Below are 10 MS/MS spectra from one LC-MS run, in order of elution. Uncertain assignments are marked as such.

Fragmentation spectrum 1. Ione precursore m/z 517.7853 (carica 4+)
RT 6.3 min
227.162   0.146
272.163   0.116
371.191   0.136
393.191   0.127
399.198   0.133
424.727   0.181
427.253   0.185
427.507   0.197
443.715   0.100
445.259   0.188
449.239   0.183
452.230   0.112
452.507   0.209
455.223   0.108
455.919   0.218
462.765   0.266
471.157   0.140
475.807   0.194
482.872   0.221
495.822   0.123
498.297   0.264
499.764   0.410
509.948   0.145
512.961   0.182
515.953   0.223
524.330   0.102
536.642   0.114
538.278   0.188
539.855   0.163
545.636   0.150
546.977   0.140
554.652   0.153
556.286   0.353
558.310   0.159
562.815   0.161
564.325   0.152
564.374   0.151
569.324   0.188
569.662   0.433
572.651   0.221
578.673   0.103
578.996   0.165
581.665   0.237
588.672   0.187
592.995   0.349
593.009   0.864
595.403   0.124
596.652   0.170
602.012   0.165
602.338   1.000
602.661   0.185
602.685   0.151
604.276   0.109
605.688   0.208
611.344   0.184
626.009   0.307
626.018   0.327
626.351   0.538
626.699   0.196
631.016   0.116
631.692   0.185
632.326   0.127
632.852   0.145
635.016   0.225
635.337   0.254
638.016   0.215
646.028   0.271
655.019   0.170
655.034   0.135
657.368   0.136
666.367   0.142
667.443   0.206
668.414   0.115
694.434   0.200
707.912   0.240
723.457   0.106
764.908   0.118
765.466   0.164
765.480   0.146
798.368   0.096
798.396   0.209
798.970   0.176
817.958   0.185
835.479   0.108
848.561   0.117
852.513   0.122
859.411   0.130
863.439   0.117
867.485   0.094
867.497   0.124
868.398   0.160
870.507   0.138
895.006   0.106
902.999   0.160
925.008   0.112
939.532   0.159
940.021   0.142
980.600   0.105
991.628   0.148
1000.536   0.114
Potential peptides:
- HGFREGTTPKPKRAAVAASS [65%]
Identified fragments:
  371.191 b10+++
  393.191 b7++
  443.715 b8++
  545.636 b15+++
  556.286 b10++
  602.338 b17+++
  626.018 b18+++
  626.351 b18+++ iso1
  655.019 b19+++
  817.958 b15++
  867.485 b16++
  868.398 b8-H2O
  902.999 b17++
  939.532 y10-H2O

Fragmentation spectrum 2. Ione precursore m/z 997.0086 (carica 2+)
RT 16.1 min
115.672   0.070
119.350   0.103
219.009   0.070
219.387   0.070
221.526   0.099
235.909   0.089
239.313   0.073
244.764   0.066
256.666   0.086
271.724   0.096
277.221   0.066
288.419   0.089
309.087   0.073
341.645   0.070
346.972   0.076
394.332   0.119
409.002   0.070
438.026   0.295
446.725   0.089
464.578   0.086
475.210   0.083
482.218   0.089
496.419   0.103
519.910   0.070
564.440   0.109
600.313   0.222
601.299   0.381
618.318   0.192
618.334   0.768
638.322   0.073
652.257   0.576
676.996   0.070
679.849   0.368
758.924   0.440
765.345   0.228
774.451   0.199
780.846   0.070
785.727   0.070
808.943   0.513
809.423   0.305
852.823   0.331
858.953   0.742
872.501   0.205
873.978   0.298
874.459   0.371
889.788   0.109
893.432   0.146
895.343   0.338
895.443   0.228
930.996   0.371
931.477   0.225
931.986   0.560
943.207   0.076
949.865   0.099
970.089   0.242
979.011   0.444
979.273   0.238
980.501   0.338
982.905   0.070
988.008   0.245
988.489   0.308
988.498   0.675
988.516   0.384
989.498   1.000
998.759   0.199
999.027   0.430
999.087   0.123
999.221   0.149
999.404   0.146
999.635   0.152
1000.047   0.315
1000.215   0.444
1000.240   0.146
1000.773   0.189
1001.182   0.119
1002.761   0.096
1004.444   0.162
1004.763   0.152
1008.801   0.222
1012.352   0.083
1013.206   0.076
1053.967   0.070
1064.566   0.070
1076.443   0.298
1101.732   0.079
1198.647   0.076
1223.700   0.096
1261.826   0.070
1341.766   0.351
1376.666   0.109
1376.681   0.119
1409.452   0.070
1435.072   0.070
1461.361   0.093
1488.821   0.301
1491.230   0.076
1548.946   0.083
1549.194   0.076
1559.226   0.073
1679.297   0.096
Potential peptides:
- FENKVPEKQKLFQEDN [99%]
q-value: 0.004
Identified fragments:
  600.313 b5-H2O
  601.299 b5-NH3
  618.318 b5
  652.257 y5
  765.345 y6
  808.943 b13++
  858.953 y14++
  893.432 y7
  930.996 b15++
  988.008 p-H2O++
  988.489 p-NH3++
  988.516 p-H2O++ iso1
  1341.766 b11
  1488.821 b12

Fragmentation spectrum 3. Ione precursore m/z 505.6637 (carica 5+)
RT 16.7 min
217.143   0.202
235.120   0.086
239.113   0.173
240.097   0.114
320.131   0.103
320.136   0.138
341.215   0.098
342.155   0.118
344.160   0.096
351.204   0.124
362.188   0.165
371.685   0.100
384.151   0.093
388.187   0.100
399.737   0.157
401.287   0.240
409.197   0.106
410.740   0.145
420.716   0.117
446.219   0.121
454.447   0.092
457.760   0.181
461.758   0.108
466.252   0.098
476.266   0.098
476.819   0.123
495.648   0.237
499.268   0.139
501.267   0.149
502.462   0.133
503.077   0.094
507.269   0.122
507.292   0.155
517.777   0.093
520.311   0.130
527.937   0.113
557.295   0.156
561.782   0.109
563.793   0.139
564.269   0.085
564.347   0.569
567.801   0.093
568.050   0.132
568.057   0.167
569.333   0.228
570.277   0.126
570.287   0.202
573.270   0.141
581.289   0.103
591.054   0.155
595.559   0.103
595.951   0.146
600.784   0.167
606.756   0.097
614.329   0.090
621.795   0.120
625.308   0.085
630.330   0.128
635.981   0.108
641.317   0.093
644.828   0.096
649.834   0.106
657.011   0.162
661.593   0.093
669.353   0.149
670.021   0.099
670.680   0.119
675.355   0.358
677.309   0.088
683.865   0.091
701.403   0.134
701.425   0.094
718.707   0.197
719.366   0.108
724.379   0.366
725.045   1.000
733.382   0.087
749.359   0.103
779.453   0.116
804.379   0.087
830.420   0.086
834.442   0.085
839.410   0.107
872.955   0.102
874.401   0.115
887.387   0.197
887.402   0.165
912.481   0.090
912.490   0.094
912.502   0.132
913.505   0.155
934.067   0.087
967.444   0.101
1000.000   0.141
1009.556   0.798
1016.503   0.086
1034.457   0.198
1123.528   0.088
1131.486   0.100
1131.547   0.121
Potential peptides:
- QQPFGGARASGTNDKPGGPHYILR [90%]
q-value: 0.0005
Identified fragments:
  239.113 b2-H2O
  240.097 b2-NH3
  351.204 y5++
  399.737 y6++
  401.287 y3
  564.347 y4
  569.333 y10++
  675.355 y20+++
  683.865 y12++
  701.403 y5
  724.379 y21+++
  749.359 b15-H2O++
  912.502 y8
  1009.556 y9

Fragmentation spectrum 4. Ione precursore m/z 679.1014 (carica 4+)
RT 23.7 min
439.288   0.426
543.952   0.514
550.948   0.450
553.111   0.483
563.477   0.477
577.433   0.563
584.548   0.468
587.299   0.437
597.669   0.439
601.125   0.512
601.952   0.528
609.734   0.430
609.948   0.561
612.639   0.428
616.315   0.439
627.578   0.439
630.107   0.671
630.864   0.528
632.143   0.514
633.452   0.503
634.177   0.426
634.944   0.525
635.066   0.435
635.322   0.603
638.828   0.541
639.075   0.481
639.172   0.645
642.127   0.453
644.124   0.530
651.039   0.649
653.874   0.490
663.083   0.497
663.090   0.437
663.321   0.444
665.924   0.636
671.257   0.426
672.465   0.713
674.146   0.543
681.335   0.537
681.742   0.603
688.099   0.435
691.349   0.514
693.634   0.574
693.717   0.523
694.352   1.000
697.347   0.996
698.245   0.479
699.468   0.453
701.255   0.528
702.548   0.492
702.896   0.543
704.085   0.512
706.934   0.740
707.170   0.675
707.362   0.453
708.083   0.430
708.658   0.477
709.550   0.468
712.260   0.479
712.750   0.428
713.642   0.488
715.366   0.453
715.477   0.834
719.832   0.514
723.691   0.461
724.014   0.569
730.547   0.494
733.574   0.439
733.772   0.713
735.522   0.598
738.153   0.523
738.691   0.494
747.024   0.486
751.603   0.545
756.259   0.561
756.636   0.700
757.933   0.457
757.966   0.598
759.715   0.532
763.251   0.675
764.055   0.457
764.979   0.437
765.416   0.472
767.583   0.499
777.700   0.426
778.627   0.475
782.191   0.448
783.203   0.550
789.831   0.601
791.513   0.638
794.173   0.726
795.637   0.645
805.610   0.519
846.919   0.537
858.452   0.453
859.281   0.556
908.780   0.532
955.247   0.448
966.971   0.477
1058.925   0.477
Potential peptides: no peptide assigned

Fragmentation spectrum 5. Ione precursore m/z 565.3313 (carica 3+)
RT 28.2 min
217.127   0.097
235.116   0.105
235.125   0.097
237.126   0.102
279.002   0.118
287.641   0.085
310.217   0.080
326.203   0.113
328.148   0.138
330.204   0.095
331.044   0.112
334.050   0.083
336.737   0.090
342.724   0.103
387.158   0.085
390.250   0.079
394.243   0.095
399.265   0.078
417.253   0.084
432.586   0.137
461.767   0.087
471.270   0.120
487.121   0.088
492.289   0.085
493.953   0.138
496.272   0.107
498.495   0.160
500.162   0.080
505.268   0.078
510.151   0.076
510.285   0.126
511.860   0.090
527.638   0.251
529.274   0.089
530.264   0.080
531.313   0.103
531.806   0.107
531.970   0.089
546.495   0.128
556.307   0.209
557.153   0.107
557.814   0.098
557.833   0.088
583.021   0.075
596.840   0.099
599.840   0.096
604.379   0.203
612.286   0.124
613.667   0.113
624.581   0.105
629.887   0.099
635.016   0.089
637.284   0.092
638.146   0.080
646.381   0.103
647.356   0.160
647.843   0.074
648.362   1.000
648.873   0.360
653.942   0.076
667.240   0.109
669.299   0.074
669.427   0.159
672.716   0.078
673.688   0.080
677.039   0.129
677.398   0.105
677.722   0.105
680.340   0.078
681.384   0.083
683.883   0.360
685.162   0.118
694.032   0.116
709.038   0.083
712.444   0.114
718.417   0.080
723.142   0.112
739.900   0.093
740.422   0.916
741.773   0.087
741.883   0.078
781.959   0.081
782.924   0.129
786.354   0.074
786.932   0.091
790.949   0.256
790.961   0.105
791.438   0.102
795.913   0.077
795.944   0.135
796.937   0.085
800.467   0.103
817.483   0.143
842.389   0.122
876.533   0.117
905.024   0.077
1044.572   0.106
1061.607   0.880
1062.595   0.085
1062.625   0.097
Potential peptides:
- LTLAPHPFNVTISKR [99%]
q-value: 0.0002
Identified fragments:
  310.217 b3-H2O
  390.250 y3
  399.265 b4
  493.953 y13+++
  496.272 b9++
  527.638 y14+++
  531.313 y9++
  599.840 y10++
  604.379 y5
  648.362 y11++
  683.883 y12++
  740.422 y13++
  781.959 y14-H2O++
  790.949 y14++
  800.467 y7-NH3
  817.483 y7
  1044.572 y9-NH3
  1061.607 y9

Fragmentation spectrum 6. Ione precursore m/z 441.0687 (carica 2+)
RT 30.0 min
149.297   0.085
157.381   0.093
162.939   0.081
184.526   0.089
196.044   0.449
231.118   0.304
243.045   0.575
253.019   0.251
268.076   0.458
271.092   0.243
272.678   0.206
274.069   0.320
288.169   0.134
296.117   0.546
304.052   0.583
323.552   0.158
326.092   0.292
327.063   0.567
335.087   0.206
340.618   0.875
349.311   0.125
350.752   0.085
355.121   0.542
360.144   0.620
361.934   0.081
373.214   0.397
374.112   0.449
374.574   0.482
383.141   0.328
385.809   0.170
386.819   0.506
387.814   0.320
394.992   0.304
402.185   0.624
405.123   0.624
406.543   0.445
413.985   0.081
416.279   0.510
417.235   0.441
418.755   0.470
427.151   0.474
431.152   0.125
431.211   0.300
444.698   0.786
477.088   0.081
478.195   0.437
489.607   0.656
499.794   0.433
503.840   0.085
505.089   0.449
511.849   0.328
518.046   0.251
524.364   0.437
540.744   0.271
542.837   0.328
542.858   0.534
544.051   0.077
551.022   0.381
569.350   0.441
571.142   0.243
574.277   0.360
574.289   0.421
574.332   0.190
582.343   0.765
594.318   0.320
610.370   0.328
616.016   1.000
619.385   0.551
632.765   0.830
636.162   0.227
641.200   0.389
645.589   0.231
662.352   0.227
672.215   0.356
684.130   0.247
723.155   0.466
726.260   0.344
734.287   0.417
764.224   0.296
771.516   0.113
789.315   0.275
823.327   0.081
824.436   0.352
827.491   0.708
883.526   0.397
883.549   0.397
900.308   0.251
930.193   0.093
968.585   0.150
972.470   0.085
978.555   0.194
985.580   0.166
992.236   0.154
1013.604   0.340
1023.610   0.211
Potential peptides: no reliable match

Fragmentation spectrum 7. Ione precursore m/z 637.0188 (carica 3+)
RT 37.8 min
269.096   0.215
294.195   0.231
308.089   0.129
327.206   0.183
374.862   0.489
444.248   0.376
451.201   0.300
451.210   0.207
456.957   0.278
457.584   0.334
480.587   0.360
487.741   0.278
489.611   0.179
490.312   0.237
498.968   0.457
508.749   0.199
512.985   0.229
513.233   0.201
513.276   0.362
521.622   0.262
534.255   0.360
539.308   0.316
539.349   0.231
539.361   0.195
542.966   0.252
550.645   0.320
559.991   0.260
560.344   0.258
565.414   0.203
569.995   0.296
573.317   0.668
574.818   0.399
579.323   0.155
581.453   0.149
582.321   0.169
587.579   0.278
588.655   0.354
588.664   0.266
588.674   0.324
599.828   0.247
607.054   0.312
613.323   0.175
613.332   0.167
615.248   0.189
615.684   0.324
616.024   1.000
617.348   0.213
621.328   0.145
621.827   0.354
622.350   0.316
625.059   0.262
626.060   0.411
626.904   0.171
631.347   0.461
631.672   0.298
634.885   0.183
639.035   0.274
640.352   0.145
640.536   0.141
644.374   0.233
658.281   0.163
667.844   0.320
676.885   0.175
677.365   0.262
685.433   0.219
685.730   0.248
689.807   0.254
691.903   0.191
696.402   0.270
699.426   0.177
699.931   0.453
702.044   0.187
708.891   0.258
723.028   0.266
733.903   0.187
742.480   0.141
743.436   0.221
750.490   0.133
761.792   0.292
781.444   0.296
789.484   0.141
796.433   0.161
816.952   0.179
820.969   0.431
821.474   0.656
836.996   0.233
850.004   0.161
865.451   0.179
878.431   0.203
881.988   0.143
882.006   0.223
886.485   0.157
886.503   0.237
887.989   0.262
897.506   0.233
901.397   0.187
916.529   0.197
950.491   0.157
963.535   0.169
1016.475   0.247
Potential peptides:
- HMESRIM[+15.9949]IPLKISPLQ [90%]
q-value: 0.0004
Identified fragments:
  444.248 y4
  451.201 b7++
  615.684 p-CH4SO+++
  631.347 p-NH3+++
  634.885 y11++
  685.433 y6
  820.969 y14++
  821.474 y14++ iso1
  881.988 b15++
  886.485 y15++
  901.397 b7
  950.491 b8-CH4SO

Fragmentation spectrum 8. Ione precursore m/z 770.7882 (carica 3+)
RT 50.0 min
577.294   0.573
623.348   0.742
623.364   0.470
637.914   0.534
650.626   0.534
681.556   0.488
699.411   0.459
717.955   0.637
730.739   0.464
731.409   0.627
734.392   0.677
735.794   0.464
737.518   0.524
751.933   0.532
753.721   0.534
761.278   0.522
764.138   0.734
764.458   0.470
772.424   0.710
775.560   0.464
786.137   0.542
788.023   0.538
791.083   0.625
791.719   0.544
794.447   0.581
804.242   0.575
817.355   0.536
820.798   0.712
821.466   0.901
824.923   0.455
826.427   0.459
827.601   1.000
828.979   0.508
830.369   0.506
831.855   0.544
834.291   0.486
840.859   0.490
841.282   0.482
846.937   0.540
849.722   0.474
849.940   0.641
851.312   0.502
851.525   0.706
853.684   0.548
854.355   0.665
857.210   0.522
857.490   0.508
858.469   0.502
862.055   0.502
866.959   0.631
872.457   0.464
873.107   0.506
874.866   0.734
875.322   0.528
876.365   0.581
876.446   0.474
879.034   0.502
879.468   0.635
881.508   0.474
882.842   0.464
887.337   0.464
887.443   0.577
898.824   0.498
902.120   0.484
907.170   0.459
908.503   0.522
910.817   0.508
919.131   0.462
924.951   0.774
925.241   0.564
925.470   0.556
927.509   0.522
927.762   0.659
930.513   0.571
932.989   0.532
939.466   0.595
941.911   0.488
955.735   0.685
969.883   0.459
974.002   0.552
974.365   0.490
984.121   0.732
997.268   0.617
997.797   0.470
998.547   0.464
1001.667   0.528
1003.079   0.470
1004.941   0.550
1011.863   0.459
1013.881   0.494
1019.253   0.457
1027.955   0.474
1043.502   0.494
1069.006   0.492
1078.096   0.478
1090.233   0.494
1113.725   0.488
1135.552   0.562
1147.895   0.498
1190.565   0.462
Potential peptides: none found

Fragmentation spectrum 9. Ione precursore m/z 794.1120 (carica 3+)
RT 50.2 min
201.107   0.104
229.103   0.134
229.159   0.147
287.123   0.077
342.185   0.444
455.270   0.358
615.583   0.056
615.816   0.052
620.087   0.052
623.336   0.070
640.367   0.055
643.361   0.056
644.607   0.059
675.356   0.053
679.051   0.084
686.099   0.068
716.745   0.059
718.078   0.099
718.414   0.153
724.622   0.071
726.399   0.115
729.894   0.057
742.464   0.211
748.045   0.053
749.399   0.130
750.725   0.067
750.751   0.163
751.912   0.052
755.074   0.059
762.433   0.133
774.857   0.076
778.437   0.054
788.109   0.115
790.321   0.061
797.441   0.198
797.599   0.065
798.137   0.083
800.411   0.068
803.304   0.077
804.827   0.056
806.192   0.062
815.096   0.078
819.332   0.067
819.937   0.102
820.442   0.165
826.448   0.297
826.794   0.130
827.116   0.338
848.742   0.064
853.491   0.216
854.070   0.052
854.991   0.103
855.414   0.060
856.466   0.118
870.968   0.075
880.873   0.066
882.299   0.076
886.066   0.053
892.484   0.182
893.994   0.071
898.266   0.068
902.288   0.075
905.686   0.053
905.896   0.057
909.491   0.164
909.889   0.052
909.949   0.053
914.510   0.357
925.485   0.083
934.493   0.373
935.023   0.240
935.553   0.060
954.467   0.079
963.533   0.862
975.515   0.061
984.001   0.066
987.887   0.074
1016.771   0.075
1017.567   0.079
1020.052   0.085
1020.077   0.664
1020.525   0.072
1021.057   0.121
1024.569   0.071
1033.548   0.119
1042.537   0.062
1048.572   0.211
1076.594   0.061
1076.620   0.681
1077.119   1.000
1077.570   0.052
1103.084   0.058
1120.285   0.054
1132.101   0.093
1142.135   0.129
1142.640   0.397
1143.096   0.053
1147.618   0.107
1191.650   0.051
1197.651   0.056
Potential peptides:
- PMILGYWNVRGLTHPIRMLL [90%]
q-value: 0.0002
Identified fragments:
  201.107 a2
  229.103 b2
  342.185 b3
  455.270 b4
  675.356 b6
  718.078 y18+++
  718.414 y18+++ iso1
  742.464 y6
  788.109 p-H2O+++
  819.937 b14++
  820.442 b14++ iso1
  853.491 y14++
  935.023 y15++
  963.533 y16++
  1020.077 y17++
  1076.620 y18++
  1077.119 y18++ iso1
  1142.135 y19++

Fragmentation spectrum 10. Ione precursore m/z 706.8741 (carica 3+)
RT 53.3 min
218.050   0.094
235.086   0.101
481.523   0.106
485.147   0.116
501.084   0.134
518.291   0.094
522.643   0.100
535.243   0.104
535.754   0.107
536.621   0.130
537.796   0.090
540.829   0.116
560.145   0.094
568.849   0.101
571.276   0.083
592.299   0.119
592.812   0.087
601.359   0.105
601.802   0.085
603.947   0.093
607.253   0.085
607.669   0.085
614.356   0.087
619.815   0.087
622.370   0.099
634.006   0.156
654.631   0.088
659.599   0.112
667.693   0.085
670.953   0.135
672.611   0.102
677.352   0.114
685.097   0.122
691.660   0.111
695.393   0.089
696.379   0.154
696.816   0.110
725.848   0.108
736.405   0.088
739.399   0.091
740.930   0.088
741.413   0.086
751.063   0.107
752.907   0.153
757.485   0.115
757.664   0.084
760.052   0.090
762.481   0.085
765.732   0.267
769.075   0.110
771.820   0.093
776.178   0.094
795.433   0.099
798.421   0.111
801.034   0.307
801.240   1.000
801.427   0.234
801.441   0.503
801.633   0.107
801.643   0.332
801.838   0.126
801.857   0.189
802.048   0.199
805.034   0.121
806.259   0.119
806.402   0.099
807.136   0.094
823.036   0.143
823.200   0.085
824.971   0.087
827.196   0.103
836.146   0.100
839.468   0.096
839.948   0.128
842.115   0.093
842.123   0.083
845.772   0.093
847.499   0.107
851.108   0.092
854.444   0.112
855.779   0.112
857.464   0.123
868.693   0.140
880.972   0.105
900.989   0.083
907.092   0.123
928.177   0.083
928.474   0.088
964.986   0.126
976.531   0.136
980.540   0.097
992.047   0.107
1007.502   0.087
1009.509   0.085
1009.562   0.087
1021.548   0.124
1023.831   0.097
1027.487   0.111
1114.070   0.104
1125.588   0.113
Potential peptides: no reliable match

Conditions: Sample species: Mus musculus. Endogenous peptide extraction from mouse plasma (6 µL equivalent) and organs (400 µg equivalent); timsTOF HT LC-MS with DDA and DIA acquisition; some liver DDA runs compare precursor charge ranges 1-5 and 2-5. Experimental condition: material: liver; extract: endogenous peptide extract. Sample preparation did not include digestion with a protease. For these measurements the instrument was timsTOF HT.